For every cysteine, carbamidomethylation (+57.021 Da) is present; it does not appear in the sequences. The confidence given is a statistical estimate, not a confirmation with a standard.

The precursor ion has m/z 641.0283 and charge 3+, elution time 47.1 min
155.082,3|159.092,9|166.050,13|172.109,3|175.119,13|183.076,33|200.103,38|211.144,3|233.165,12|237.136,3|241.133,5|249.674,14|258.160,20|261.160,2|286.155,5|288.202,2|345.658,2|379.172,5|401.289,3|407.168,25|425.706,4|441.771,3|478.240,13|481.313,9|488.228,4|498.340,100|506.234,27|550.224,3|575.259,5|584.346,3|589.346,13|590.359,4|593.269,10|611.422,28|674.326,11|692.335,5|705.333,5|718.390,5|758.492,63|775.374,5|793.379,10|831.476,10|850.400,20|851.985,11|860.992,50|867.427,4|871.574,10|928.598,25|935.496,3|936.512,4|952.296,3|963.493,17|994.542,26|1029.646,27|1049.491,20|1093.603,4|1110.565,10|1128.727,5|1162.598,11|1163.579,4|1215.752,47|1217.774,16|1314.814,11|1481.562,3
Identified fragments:
175.119	y1 +R
288.202	y2 +L
401.289	y3 +I
498.340	y4 +P
249.674	y4^2+
611.422	y5 +L
758.492	y6 +F
871.574	y7 +I
928.598	y8 +G
1029.646	y9 +T
1128.727	y10 +V
1215.752	y11 +S
1314.814	y12 +V
860.992	y16^2+
200.103	b2 +AQ
705.333	b7
1049.491	b11
1162.598	b12 +I
481.313	y4-NH3
851.985	y16-H2O^2+
183.076	b2-NH3
488.228	b10-NH3^2+
172.109	a2
155.082	int. PG
211.144	int. LP
233.165	int. IF-CO
237.136	int. HV
261.160	int. IF
407.168	int. PGDH
506.234	int. PGDHV
593.269	int. PGDHVS
Shortlist:
- AQPGDHVSVTGIFLPILR via the M+1 peak 0.90
PTMs: none; Chemical formula: C88H142N24O24; Share of listed intensity explained: 70%; Source protein: DNA replication licensing factor MCM7 (MCM7, P33993); Protein positions: 265-282; Protein's organism: Homo sapiens; Neutral mass: 1920.063 Da (M+1 peak); Stretches of unproven order: A1-Q2, P3-H6

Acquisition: Sample organism: Homo sapiens. Spectra were acquired by HCD fragmentation.